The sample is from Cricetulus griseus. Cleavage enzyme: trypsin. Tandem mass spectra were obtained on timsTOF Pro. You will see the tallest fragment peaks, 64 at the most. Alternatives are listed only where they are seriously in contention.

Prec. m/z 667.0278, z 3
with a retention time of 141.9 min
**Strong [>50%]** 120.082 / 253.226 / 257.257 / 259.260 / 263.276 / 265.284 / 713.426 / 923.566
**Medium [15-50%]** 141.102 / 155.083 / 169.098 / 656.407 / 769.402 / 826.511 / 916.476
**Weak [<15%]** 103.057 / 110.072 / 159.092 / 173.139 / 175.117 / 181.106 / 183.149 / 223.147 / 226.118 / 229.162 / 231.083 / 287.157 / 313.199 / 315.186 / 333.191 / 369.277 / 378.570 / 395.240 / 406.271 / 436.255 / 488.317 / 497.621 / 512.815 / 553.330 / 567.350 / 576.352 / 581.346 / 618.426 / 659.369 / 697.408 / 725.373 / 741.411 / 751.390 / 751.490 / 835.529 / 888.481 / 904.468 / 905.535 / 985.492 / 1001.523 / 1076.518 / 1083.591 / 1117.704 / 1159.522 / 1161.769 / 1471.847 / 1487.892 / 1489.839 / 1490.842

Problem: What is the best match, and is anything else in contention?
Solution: [TMTpro]-TFDTFC[Carbamidomethyl]PLGPALVTR (prob. 99%)

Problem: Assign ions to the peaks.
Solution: y1 175.117 | y4 488.317 | y6 656.407 | y7 713.426 | y8 826.511 | y9 923.566 | y10 1083.591 | b2 553.330 | b4 769.402 | b5 916.476 | b4-H2O 751.390 | a4 741.411 | a5 888.481 | internal GPA 226.118 | internal PLGPA 436.255 | Imm-F 120.082